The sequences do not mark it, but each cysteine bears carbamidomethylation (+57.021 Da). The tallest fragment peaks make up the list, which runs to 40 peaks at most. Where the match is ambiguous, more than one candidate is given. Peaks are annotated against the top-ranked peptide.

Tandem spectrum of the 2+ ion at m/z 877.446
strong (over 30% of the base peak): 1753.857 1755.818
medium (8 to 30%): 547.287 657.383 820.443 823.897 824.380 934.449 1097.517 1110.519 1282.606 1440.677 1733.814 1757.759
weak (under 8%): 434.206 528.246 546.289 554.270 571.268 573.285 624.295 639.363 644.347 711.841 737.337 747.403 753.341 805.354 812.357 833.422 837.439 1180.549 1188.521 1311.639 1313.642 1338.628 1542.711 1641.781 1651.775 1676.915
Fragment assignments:
y5: 573.285
b5-H2O: 639.363
b5: 657.383
b6: 820.443
y8: 934.449
y9: 1097.517
y10: 1311.639
Potential peptides: {"IETVK[+86.0368]YPTYPEAEK": "40%"}

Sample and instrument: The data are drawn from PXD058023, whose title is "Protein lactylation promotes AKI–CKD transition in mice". The sample derives from Mus musculus. Experimental condition: material: kidney. The digestion used trypsin. Instrument | timsTOF Pro. Fragments with a clear isotope pattern were recalculated as singly charged ions.